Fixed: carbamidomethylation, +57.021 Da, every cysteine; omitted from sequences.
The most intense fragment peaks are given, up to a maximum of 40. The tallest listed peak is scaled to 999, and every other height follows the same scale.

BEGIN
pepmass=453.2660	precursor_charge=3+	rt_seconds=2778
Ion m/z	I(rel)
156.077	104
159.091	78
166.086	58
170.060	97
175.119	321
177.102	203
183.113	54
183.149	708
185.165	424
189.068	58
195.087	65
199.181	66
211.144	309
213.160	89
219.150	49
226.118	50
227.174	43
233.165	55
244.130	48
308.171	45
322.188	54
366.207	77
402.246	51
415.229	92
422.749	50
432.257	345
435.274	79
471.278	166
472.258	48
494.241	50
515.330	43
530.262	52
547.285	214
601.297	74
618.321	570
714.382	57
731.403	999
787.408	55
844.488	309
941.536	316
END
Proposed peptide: LVGFPIIADKER (almost certain, 99%)
Molecular formula: C63H104N16O17
Calculated mass: 1356.7765 Da
Error: -0.3 ppm
Explained intensity: 80%
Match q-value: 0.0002
Neutral mass: 1356.776 Da
Residues the ladder does not order: L1-V2, G3-F4, K10-E11
Labelled peaks: 175.119 -> y1; 183.149 -> internal-PI-28; 185.165 -> a2; 199.181 -> internal-II-28; 211.144 -> internal-PI; 213.160 -> b2; 227.174 -> internal-II; 244.130 -> internal-DK; 366.207 -> y6^2; 415.229 -> y3-17; 422.749 -> y7^2; 432.257 -> y3; 471.278 -> y8^2; 530.262 -> y4-17; 547.285 -> y4; 601.297 -> y5-17; 618.321 -> y5; 714.382 -> y6-17; 731.403 -> y6; 844.488 -> y7; 941.536 -> y8

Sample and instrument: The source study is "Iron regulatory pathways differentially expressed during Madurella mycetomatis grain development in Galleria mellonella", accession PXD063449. The sample was obtained from Madurella mycetomatis. Recorded for this sample: strain: MM55; material: mycelia; treatment: iron limitation; time: 7 days; medium: iron-deplete yeast nitrogen base with glucose and glutamine, pH 6.5; extract: SDS lysate, FASP tryptic digest. The protease used was trypsin. Acquired on Q Exactive with HCD.